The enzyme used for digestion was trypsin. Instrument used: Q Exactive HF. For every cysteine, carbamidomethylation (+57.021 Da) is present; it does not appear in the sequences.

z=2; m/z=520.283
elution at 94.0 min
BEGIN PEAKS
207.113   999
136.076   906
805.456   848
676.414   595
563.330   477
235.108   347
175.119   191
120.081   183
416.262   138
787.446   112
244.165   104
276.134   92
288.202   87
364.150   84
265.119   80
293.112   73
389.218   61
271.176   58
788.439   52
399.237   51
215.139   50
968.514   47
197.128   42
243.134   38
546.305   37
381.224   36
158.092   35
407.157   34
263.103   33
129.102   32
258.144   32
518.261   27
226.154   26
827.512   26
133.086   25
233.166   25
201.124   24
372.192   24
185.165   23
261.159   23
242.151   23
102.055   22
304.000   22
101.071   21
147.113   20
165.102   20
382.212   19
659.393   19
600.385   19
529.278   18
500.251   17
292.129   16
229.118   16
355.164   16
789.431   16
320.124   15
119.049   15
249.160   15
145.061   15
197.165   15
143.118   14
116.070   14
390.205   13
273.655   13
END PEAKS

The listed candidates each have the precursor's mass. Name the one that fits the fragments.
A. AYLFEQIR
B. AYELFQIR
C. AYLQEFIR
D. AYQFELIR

Option B.

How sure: 0.99
Matched peaks: 175.119 is y1; 288.202 is y2; 416.262 is y3; 563.330 is y4; 676.414 is y5; 805.456 is y6; 968.514 is y7; 235.108 is b2; 364.150 is b3; 158.092 is y1-NH3; 271.176 is y2-NH3; 399.237 is y3-NH3; 546.305 is y4-NH3; 273.655 is y4-NH3(2+); 659.393 is y5-NH3; 787.446 is y6-H2O; 207.113 is a2; 215.139 is internal-EL-CO; 233.166 is internal-LF-CO; 242.151 is internal-QI; 243.134 is internal-EL; 261.159 is internal-LF; 265.119 is internal-YE-CO; 276.134 is internal-FQ; 293.112 is internal-YE; 372.192 is internal-ELF-H2O; 389.218 is internal-LFQ; 390.205 is internal-ELF; 518.261 is internal-ELFQ; 101.071 is Imm-Q; 102.055 is Imm-E; 120.081 is Imm-F; 136.076 is Imm-Y